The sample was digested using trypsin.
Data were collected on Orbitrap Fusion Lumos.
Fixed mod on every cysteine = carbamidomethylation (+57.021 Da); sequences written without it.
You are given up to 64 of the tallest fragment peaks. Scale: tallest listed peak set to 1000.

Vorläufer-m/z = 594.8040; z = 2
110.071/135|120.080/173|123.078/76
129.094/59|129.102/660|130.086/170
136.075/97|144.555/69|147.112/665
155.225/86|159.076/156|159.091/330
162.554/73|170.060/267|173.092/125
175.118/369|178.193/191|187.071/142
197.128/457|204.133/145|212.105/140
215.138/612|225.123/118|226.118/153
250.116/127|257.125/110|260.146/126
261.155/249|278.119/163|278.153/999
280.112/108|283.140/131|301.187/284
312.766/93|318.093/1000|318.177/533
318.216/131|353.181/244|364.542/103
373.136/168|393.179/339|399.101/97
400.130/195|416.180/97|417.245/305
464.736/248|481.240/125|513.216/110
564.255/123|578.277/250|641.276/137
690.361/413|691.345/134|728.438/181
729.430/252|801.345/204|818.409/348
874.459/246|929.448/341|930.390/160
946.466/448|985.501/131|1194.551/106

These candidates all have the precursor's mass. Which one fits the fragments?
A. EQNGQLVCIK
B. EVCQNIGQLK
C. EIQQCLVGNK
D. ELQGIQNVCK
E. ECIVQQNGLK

Which one? C, EIQQCLVGNK.

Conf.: 99%
Ion assignments:
mz,ion
129.102,y1-H2O
130.086,y1-NH3
147.112,y1
215.138,a2
225.123,b2-H2O
261.155,y2
318.177,y3
353.181,b3-H2O
417.245,y4
481.240,b4-H2O
641.276,b5-H2O
690.361,y6
818.409,y7
929.448,y8-NH3
946.466,y8